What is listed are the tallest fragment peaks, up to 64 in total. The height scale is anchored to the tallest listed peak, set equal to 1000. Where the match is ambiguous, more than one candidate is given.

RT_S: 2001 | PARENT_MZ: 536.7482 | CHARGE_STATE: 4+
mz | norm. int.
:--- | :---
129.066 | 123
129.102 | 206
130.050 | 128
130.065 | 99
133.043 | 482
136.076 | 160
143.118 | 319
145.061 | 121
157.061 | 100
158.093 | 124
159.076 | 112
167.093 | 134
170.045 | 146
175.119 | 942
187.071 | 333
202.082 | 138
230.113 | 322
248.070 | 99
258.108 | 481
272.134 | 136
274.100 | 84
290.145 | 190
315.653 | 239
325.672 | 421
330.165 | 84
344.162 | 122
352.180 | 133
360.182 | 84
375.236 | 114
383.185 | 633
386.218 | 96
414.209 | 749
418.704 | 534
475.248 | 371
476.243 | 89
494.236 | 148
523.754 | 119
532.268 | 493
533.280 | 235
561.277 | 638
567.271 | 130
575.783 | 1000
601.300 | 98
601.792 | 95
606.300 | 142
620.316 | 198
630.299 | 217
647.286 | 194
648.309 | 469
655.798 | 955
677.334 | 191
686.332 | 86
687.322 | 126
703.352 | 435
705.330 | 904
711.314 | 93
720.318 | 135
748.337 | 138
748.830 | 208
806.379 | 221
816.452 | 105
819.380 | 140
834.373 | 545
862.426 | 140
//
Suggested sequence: (cam)-RAEFSGEC(cam)SNLADRGFDR
Match confidence: 0.70
Other candidates: other (confidence 0.30)
Neutral mass: 2142.964 Da
Peak identities: C(cam) immonium at 133.043, SG internal at 145.061, y1-NH3 at 158.093, GE-CO internal at 159.076, y1 at 175.119, GE internal at 187.071, SN internal at 202.082, C(cam)S internal at 248.070, y2-H2O at 272.134, y2 at 290.145, b5-H2O++ at 315.653, y5++ at 325.672, b6-H2O++ at 344.162, y6++ at 383.185, a3 at 386.218, b3 at 414.209, y7++ at 418.704, y8++ at 475.248, y4 at 494.236, y9-NH3++ at 523.754, y9++ at 532.268, a4 at 533.280, b4 at 561.277, y10-NH3++ at 567.271, y10++ at 575.783, a5 at 620.316, b5-H2O at 630.299, y11-NH3++ at 647.286, b5 at 648.309, y11++ at 655.798, a6 at 677.334, b6-H2O at 687.322, b6 at 705.330, y12-H2O++ at 711.314, y12++ at 720.318, y6-NH3 at 748.337, y13++ at 748.830, a7 at 806.379, y7-NH3 at 819.380, b7 at 834.373

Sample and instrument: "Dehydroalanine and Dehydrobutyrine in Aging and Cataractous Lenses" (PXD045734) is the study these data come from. Organism of origin: Homo sapiens. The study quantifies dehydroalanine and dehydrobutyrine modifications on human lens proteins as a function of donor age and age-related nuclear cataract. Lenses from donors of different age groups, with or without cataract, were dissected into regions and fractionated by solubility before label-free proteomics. Conditions of this sample: material: lens fiber cells; extract: urea-insoluble fraction; lens region: inner nucleus. Proteolytic enzyme: trypsin. Which instrument and fragmentation? Q Exactive and HCD.